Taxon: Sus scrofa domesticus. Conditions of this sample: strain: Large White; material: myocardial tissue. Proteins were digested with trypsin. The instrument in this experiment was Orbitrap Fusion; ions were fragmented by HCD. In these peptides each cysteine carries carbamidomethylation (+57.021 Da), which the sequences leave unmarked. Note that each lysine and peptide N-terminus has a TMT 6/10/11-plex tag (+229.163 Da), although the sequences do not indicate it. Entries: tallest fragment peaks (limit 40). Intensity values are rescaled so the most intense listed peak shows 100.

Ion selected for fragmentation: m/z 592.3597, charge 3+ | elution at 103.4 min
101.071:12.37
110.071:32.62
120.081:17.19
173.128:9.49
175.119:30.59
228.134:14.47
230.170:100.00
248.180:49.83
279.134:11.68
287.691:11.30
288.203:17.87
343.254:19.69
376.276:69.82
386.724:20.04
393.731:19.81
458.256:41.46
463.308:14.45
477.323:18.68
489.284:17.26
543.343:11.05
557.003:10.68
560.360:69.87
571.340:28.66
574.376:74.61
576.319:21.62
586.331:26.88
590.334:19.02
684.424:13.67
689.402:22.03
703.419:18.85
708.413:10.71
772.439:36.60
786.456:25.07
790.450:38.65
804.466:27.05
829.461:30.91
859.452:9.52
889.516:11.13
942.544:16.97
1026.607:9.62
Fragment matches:
- y1 +K, 376.276
- y2 +T, 477.323
- y3 +P, 574.376
- y3^2, 287.691
- b3 +TSA, 489.284
- b4 +S, 576.319
- b5 +L, 689.402
- b6 +T, 790.450
- b7 +V, 889.516
- b6-H2O, 772.439
- Q immonium, 101.071
- intact tag, 230.170
Match: TSASLTVQALPTK - 0.98
Mods: only the fixed ones | Elemental formula: C73[13C]8H141N17[15N]2O24 | Calculated monoisotopic mass: 1774.0606 Da | Share of listed intensity explained: 41% | Bond coverage: 8 of 12 | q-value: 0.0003 | Precursor neutral mass: 1774.057 Da | Order taken from the database: T1-A3, Q8-L10